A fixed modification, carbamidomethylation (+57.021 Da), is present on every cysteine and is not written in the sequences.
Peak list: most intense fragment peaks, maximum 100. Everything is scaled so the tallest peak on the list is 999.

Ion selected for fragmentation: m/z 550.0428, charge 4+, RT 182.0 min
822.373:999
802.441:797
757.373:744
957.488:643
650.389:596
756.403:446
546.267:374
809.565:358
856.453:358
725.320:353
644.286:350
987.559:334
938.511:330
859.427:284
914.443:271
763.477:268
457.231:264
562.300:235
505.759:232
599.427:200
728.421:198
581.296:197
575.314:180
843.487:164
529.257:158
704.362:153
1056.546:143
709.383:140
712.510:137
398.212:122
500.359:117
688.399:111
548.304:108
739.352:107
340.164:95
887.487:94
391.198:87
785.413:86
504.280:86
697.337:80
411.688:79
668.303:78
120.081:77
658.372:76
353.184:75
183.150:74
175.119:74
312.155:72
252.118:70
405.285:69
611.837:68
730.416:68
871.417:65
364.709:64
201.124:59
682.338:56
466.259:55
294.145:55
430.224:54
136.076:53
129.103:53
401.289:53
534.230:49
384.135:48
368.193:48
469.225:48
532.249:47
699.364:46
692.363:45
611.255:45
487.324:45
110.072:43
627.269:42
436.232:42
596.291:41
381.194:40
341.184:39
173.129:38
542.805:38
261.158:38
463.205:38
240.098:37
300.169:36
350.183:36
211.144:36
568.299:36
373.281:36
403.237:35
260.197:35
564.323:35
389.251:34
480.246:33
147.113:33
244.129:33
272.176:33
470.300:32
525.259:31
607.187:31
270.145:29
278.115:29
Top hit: QSGLPPHVDPIVTVLDMHNK [strong, 90%]
Explained intensity: 30%
Bond coverage: 8 of 19
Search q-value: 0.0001
From protein: DnaK family protein (BN1205_070540, B9QLT2)
Species: Toxoplasma gondii
Measured neutral mass: 2196.142 Da
Fragment annotation: 757.373 y6+ | 957.488 y8+ | 546.267 internal PPHVD | 644.286 y5+ | 914.443 b9-NH3+ | 457.231 b9-H2O++ | 562.300 b6-H2O+ | 505.759 b10-H2O++ | 529.257 y4+ | 1056.546 y9+ | 398.212 y3+ | 739.352 y6-H2O+ | 312.155 internal VDP | 611.837 b12-H2O++ | 129.103 y1-H2O+ | 384.135 internal DMH | 368.193 b4-H2O+ | 699.364 b7-H2O+ | 110.072 H immonium | 381.194 y3-NH3+ | 261.158 y2+ | 350.183 b7-H2O++ | 147.113 y1+ | 244.129 y2-NH3+

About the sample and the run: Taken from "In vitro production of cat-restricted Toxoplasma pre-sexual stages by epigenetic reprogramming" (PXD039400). Organisms in this study: Homo sapiens and Toxoplasma gondii RH. Experimental condition: strain: RH AP2XII-1 mAID / AP2XI-2 mAID; material: infected human foreskin fibroblast cells; genotype: AP2XII-1 and AP2XI-2 conditional double knockdown (auxin-inducible degron); treatment: indole-3-acetic acid (AP2 depletion); time: 48 h; medium: DMEM with 10% fetal bovine serum. Peptides were produced with trypsin as the protease. The peptides were measured on Q Exactive HF.